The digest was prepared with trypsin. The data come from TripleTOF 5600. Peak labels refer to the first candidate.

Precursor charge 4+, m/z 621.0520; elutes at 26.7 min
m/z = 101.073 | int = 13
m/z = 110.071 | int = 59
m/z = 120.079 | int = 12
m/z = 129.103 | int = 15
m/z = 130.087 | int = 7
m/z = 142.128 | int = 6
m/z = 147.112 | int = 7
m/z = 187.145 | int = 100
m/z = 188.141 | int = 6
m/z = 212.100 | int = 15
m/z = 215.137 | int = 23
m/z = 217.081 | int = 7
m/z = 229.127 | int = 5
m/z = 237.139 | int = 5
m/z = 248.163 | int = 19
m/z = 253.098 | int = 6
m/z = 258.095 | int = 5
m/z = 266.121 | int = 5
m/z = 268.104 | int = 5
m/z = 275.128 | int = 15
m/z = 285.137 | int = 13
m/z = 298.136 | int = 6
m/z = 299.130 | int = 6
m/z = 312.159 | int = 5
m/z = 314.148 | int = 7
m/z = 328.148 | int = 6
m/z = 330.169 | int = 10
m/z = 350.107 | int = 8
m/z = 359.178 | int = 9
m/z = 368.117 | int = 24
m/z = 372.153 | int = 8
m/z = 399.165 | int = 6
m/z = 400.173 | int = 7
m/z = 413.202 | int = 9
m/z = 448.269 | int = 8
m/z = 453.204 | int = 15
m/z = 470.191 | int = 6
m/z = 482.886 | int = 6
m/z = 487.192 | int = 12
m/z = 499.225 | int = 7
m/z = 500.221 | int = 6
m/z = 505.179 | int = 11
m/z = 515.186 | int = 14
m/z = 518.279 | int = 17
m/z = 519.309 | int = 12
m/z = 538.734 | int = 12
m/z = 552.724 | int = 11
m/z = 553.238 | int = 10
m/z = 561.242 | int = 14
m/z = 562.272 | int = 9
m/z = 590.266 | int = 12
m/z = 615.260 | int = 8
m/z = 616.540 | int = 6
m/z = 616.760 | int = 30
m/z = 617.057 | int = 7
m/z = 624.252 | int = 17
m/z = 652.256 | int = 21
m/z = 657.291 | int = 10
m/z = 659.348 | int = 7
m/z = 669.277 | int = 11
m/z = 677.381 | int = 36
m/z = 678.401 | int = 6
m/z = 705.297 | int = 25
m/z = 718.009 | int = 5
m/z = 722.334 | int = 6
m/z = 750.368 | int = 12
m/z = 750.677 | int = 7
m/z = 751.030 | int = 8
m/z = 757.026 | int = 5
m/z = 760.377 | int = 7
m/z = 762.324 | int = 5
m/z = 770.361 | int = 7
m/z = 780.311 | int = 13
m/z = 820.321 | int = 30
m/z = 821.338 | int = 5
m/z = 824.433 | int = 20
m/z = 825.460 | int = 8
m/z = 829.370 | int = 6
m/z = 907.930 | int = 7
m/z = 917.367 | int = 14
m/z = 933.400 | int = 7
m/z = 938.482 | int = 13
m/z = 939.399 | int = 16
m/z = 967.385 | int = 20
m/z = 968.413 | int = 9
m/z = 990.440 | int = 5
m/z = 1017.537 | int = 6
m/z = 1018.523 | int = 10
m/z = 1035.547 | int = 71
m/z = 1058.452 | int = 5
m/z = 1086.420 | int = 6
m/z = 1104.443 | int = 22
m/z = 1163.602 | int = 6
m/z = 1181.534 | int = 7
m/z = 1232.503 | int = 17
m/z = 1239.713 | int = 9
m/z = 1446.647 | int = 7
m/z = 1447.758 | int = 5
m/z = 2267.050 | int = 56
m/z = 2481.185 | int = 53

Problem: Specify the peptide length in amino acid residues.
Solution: Residues: 22.

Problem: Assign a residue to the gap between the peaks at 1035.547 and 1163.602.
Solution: Between the peaks lies a gap of 128.055, matching glutamine (Q), for which the residue mass is 128.059.

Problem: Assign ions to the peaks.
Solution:
| m/z | ion |
|---|---|
| 110.071 | H immonium |
| 120.079 | F immonium |
| 129.103 | y1-H2O |
| 130.087 | y1-NH3 |
| 147.112 | y1 |
| 187.145 | a2 |
| 215.137 | b2 |
| 217.081 | int DT |
| 248.163 | y2 |
| 275.128 | int HH |
| 285.137 | int FH |
| 312.159 | b3-H2O |
| 330.169 | b3 |
| 413.202 | b4-H2O |
| 448.269 | y4 |
| 482.886 | b12 3+ |
| 505.179 | int HHDD |
| 515.186 | int HDDF |
| 518.279 | y10 2+ |
| 519.309 | y5 |
| 616.540 | prec-H2O 4+ |
| 677.381 | y7 |
| 718.009 | y19 3+ |
| 829.370 | b14 2+ |
| 907.930 | y16 2+ |
| 938.482 | y9 |
| 1017.537 | y10-H2O |
| 1018.523 | y10-NH3 |
| 1035.547 | y10 |
| 1163.602 | y11 |
| 1181.534 | b10 |
| 1446.647 | b12 |
| 1447.758 | y13 |
| 2267.050 | y20 |
| 2481.185 | prec |

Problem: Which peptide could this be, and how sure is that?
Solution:
1. TLDTVHHDDFHQPNFGTASITK: 0.99

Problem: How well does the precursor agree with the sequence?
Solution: The m/z calculates to 621.0503, so the error is +2.8 ppm.